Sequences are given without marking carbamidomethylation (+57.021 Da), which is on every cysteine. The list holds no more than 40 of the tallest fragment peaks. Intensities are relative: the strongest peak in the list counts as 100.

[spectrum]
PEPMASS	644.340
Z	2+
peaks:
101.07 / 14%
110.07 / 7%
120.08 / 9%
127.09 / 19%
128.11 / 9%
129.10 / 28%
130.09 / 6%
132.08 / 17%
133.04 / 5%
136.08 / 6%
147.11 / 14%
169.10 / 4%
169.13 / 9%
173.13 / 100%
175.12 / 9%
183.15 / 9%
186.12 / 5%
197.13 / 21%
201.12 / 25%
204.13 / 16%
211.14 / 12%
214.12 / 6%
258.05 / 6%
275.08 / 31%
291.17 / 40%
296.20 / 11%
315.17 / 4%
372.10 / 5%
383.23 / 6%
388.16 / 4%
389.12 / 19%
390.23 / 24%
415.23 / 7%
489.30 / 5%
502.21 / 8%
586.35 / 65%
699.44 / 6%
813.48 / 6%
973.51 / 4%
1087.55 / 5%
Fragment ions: 173.13 [a2], 586.35 [y6], 291.17 [y3], 275.08 [internal NC], 129.10 [y1-H2O], 201.12 [b2], 390.23 [y4], 197.13 [internal PV], 389.12 [internal NCN], 204.13 [y2], 147.11 [y1], 211.14 [internal IP], 296.20 [internal PVV], 183.15 [internal IP-CO], 169.13 [internal PV-CO], 502.21 [internal NCNI], 813.48 [y8], 383.23 [internal PVVS], 214.12 [internal VN], 699.44 [y7], 130.09 [y1-NH3], 186.12 [y2-H2O], 1087.55 [y10], 133.04 [Imm-C(cam)], 489.30 [y5], 315.17 [b3], 973.51 [y9], 388.16 [internal CNI]
Leading candidate: TVNCNIPVVSGK - 99%
Explained intensity: 82%
Measured neutral mass: 1286.665 Da
Residues the ladder does not order: T1-V2

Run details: Taxon: Rattus norvegicus. Sample conditions: method: nanoLC-MS/MS, data-dependent acquisition, label-free. Peptides were produced with trypsin as the protease.